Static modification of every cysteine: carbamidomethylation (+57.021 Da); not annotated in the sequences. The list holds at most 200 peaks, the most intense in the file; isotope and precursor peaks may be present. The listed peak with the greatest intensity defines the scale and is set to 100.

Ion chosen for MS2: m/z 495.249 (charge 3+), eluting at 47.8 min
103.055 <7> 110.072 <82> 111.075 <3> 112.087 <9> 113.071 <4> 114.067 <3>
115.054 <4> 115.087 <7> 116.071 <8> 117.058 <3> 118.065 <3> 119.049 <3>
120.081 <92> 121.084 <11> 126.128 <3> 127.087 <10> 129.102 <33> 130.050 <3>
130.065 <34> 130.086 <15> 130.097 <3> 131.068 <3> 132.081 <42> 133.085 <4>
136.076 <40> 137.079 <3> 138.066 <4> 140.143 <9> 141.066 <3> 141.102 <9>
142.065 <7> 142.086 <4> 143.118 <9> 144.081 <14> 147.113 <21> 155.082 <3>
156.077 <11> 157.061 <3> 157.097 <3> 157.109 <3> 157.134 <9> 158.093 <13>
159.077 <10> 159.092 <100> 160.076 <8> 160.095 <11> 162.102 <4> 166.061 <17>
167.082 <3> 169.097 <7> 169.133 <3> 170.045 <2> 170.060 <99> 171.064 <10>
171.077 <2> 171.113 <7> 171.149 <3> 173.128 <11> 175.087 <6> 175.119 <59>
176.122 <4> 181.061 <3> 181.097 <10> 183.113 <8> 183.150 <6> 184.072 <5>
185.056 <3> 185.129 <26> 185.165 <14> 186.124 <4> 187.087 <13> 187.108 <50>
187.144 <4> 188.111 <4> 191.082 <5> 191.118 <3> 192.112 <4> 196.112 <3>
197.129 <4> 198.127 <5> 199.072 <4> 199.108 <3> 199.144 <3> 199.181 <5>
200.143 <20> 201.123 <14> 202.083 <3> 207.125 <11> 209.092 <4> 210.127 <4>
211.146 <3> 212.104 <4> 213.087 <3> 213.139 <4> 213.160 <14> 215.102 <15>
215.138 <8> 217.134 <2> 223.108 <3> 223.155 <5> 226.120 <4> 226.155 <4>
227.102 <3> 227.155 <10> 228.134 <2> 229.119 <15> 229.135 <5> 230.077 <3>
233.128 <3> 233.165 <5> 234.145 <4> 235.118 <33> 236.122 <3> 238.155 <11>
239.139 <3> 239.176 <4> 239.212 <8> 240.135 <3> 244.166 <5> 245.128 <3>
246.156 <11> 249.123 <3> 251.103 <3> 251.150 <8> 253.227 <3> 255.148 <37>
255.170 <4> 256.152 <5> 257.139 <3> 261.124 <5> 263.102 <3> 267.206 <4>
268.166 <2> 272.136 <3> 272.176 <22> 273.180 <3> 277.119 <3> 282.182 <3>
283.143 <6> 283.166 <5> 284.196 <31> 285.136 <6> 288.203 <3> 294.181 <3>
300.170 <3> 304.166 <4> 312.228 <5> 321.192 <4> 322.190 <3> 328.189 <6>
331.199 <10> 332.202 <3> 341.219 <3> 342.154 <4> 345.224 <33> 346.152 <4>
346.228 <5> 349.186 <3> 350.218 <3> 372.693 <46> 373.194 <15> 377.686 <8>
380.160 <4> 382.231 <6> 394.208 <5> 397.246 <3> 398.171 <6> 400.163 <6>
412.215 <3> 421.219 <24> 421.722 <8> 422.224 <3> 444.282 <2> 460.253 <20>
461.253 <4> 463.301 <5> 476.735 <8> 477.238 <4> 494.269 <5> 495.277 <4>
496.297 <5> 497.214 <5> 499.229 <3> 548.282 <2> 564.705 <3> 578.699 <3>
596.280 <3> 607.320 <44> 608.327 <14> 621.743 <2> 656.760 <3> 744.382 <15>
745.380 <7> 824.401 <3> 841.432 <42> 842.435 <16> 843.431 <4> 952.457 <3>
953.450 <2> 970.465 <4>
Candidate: WLDVEPHFDVAR [almost certain, 99%]
Modified residues: none | Intensity explained: 39% | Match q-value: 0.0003
Fragment ions: 110.072 is imm. H | 111.075 is imm. H 13C | 112.087 is imm. R-NH3 | 120.081 is imm. F | 121.084 is imm. F 13C | 157.109 is y1-H2O | 158.093 is y1-NH3 | 159.092 is imm. W | 160.095 is imm. W 13C | 175.119 is y1 | 176.122 is y1 13C | 246.156 is y2 | 272.176 is a2 | 273.180 is a2 13C | 300.170 is b2 | 304.166 is y5 2+ | 328.189 is internal LDV | 345.224 is y3 | 346.228 is y3 13C | 372.693 is y6 2+ | 373.194 is y6 2+ 13C | 400.163 is internal HFD | 412.215 is y7-H2O 2+ | 421.219 is y7 2+ | 421.722 is y7 2+ 13C | 422.224 is y7 2+ 13C2 | 460.253 is y4 | 461.253 is y4 13C | 476.735 is y8-H2O 2+ | 477.238 is y8-H2O 2+ 13C | 497.214 is internal PHFD | 499.229 is internal HFDV | 596.280 is internal PHFDV | 607.320 is y5 | 608.327 is y5 13C | 744.382 is y6 | 745.380 is y6 13C | 824.401 is y7-NH3 | 841.432 is y7 | 842.435 is y7 13C | 952.457 is y8-H2O | 970.465 is y8

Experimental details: Protease used: trypsin. Tandem mass spectra were obtained by HCD.